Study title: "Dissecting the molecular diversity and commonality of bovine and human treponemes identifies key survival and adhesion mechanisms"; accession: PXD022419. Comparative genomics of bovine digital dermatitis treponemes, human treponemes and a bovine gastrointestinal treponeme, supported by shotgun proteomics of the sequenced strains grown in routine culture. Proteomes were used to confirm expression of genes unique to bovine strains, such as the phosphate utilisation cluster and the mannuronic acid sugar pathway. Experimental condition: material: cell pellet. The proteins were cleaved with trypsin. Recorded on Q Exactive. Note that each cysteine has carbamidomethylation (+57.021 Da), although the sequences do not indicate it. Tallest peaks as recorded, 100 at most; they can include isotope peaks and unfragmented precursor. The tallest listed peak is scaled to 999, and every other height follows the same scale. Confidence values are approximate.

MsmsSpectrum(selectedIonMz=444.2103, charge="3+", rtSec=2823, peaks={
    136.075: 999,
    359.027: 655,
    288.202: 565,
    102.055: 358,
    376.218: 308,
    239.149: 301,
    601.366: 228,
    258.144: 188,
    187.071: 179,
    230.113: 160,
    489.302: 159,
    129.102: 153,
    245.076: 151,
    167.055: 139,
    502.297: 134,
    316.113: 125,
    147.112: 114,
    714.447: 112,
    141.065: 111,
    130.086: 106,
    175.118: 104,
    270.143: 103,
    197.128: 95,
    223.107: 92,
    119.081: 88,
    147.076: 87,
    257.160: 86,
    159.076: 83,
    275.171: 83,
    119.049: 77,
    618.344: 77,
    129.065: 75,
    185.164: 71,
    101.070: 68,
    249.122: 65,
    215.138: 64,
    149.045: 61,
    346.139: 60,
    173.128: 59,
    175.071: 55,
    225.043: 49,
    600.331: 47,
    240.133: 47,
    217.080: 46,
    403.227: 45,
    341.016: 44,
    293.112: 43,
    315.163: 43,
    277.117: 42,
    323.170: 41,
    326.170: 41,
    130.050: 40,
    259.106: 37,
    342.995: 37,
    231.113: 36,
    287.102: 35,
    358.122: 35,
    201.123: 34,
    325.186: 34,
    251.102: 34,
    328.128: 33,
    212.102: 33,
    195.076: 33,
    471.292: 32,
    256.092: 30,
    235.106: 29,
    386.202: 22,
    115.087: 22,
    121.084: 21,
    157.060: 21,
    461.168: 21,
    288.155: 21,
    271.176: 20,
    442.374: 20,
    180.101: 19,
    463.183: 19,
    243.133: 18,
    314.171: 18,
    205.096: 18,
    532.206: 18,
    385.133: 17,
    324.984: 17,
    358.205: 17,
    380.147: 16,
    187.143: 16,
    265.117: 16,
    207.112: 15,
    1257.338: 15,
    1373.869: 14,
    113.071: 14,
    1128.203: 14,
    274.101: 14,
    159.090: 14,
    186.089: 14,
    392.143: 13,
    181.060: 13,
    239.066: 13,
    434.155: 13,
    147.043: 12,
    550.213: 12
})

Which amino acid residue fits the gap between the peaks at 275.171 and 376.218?
The interval measures 101.047 and matches threonine (T), residue mass 101.048.

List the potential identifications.
ADEFSYEITQK
Chance of being right: 99%

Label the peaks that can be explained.
136.075 immonium Y
102.055 immonium E
376.218 y3
258.144 y2-NH3
187.071 b2
489.302 y4
129.102 y1-H2O
316.113 b3
147.112 y1
130.086 y1-NH3
257.160 y2-H2O
159.076 a2
275.171 y2
618.344 y5
101.070 immonium Q
600.331 y5-H2O
471.292 y4-H2O
180.101 y3-NH3^2+
463.183 b4
532.206 b5-H2O
358.205 y3-H2O
380.147 SYE internal
392.143 DEF internal
550.213 b5
Apparently also in the isolation window: SSLVVDLR, charge 2, m/z 444.76; its peaks: b2 175.071, y1 175.118, b3 288.155, y2 288.202, y3 403.227, y4 502.297, y5 601.366, y6 714.447